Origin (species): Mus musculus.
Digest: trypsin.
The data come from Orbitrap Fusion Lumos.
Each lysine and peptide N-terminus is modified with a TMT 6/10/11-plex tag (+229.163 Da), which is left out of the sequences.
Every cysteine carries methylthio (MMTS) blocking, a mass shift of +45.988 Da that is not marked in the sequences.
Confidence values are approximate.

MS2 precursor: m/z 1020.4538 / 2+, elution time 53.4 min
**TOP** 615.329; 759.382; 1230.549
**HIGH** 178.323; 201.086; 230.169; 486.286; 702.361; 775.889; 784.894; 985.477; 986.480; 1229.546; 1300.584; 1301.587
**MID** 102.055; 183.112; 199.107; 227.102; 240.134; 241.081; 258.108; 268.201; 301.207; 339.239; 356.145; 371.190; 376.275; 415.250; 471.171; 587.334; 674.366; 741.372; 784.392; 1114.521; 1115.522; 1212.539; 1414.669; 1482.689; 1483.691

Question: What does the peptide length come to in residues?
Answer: It has 19 residues.

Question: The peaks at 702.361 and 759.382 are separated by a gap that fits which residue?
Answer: Taking the difference yields 57.021, in agreement with glycine (G), residue mass 57.021.

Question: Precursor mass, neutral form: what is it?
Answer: 2038.893 Da, the result of (m/z minus 1.00728) times 2.

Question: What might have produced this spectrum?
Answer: AGGAESGPEEDALS[Phospho]LGAEA
Confidence: 99%

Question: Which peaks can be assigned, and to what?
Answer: 102.055: imm. E; 199.107: internal PE-CO; 201.086: y2-H2O; 227.102: internal PE; 230.169: cleaved tag; 258.108: internal GAE; 301.207: b1; 356.145: internal PEE; 371.190: internal LGAE; 415.250: b3; 471.171: internal PEED; 486.286: b4; 587.334: a5; 615.329: b5; 674.366: a6; 702.361: b6; 741.372: b7-H2O; 759.382: b7; 985.477: b9; 986.480: b9 13C; 1114.521: b10; 1115.522: b10 13C; 1229.546: b11; 1300.584: b12; 1482.689: b14-H3PO4

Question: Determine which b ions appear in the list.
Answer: b1, b3, b4, b5, b6, b7, b9, b10, b11 and b12.

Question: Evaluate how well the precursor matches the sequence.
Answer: Referenced to the computed m/z of 1020.4540, the error is -0.2 ppm.